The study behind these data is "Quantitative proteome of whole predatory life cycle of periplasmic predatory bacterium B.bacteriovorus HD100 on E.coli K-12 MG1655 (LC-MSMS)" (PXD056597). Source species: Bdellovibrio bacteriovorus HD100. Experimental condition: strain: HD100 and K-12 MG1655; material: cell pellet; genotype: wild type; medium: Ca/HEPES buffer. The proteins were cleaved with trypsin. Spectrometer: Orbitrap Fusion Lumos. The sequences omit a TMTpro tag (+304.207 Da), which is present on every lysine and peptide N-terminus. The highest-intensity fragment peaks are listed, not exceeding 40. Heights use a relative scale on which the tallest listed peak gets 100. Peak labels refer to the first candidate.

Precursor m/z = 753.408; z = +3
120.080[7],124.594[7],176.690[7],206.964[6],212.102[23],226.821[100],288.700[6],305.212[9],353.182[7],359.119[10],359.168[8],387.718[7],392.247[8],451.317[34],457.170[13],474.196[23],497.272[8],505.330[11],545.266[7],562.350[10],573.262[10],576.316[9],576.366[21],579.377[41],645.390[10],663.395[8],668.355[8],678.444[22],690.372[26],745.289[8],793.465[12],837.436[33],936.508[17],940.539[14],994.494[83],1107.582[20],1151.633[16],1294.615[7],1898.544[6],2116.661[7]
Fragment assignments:
immonium F	120.080
internal PN	212.102
tag ion	305.212
internal PNF	359.168
b1	392.247
y1	451.317
internal PNFD	474.196
b2	505.330
y2-NH3	562.350
internal PNFDV	573.262
y7^2+	576.316
b3	576.366
y2	579.377
b4-H2O	645.390
b4	663.395
y3	678.444
y9^2+	690.372
y4	793.465
y5	940.539
b7	994.494
b8	1107.582
y7	1151.633
Peptide: SLASESDIPNFDVQK
Reliability: near certain
Chemical formula: C87[13C]14H162N20[15N]4O33
Monoisotopic mass: 2257.2087 Da
Matched intensity: 62%
Bond coverage: 12 of 14
Protein: HTH cro/C1-type domain-containing protein (Bd1219, Q6MNM7)
Location: 161-175
Measured neutral mass: 2257.202 Da
Order taken from the database: E5-S6, P9-N10